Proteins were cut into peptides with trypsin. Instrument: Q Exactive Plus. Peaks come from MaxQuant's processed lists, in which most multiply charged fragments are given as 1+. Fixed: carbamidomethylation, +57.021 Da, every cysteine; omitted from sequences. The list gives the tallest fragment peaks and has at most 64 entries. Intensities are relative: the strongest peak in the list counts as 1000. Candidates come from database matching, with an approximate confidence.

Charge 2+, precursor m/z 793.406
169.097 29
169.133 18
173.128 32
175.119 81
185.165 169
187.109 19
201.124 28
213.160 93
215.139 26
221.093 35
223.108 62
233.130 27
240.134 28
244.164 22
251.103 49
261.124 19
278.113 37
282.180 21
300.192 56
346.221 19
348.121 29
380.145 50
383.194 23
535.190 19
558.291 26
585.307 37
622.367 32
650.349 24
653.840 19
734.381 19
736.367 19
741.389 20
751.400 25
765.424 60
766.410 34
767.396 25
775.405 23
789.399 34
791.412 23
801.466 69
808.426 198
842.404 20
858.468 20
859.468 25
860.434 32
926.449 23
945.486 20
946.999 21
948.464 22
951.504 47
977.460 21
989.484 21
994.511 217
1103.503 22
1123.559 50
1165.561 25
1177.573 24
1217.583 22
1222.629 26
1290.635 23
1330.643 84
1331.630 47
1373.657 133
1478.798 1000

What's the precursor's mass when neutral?
With 1.00728 as the proton mass, (m/z − 1.00728) × 2 = 1584.797 Da.

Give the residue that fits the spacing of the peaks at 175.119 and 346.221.
The gap comes to 171.102. The residue that fits is lysine (K) with carbamylation, residue mass 171.101.

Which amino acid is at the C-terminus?
Arginine, R.

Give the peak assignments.
175.119 [y1]; 185.165 [a2]; 213.160 [b2]; 282.180 [b3-18]; 300.192 [b3]; 346.221 [y2]; 380.145 [internal SYE]; 622.367 [y4]; 734.381 [y5-17]; 751.400 [y5]; 791.412 [y6-17]; 808.426 [y6]; 994.511 [y7]; 1123.559 [y8]; 1373.657 [y10]

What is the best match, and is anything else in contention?
IVSYEWGEYIK(carb)R - 90%

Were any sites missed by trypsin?
No site was missed.

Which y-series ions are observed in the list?
y1, y2, y4, y5, y6, y7, y8 and y10.

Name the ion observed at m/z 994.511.
m/z 994.511, ion y7, the last 7 residues (WGEYIKR), charge 1+.

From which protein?
Dipeptide-binding protein (PA4500, Q9HVS1), residues 407 to 418.